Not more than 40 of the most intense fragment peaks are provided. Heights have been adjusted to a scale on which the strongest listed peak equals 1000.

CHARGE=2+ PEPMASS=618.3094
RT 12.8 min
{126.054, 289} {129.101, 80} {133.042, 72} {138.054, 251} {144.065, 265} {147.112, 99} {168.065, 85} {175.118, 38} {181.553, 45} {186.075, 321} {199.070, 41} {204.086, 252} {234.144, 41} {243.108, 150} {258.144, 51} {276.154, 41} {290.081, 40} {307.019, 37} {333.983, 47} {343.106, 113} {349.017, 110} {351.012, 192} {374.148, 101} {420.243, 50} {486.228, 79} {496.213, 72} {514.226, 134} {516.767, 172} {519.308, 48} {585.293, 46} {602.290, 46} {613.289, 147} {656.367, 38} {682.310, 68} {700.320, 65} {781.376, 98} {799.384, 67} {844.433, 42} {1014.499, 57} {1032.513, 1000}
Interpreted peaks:
y1-H2O: 129.101
HexNAc fragment: 138.054
HexNAc fragment: 144.065
y1: 147.112
HexNAc-2H2O: 168.065
HexNAc-H2O: 186.075
HexNAc: 204.086
y2: 234.144
y4: 420.243
a5: 486.228
b5-H2O: 496.213
b5: 514.226
Y0++: 516.767
y5: 519.308
a6: 585.293
b6: 613.289
y6: 656.367
b7-H2O: 682.310
b7: 700.320
b8-H2O: 781.376
b8: 799.384
Y0: 1032.513
Candidate peptides:
  TSTSHVSVSK with O-linked sugar of composition HexNAc1 (+203.079 Da) (unlocalised) [fairly high]
Neutral mass: 1234.604 Da

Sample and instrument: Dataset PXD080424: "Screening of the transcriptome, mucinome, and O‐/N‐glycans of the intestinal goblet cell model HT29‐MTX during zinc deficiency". Material from Homo sapiens was analysed. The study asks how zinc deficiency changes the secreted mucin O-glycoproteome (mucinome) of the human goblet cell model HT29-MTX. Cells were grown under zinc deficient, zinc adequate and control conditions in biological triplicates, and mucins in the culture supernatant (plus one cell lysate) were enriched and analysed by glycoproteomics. The proteins had been digested by trypsin. MS instrument: Orbitrap Eclipse | fragmentation: HCD.